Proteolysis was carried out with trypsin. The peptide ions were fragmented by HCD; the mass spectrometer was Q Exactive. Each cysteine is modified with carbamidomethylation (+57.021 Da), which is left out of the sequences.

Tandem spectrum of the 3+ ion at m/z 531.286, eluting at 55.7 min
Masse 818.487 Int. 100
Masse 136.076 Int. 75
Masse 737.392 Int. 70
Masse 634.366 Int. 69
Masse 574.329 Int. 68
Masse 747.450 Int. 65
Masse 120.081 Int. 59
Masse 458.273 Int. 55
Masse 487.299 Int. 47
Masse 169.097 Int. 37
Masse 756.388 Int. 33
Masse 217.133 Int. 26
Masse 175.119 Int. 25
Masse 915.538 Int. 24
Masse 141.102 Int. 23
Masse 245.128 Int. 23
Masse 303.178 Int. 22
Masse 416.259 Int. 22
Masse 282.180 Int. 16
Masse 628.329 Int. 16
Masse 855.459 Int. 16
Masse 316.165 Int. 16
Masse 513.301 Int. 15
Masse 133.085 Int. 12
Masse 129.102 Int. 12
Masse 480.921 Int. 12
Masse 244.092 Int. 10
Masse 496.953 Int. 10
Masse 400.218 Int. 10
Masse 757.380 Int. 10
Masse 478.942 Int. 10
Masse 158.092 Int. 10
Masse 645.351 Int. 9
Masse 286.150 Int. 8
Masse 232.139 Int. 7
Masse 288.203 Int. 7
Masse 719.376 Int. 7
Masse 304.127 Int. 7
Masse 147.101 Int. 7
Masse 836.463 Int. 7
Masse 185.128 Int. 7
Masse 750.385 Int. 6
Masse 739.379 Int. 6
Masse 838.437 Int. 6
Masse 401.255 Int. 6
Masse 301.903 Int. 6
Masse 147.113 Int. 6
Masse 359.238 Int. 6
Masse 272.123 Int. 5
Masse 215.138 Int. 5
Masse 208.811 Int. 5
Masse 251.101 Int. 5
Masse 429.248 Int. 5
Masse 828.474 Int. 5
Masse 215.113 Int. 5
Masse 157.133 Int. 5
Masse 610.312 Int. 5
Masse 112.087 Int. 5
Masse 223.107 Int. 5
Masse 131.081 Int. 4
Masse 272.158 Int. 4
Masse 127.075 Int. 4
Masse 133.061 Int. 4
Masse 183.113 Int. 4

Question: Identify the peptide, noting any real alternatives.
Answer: KN(+0.98)GVLDQVYSALAGR - 98%

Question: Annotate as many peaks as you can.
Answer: 112.087 [imm R-NH3]; 136.076 [imm Y]; 157.133 [int. AL-CO]; 158.092 [y1-NH3]; 175.119 [y1]; 185.128 [int. AL]; 215.113 [y2-NH3]; 223.107 [int. YS-CO]; 232.139 [y2]; 244.092 [int. DQ]; 251.101 [int. YS]; 272.123 [int. N(+0.98)GV]; 272.158 [int. SAL]; 286.150 [y3-NH3]; 303.178 [y3]; 400.218 [b4]; 416.259 [y4]; 487.299 [y5]; 513.301 [b5]; 574.329 [y6]; 610.312 [b6-H2O]; 628.329 [b6]; 719.376 [y7-H2O]; 737.392 [y7]; 756.388 [b7]; 836.463 [y8]; 838.437 [b8-NH3]; 855.459 [b8]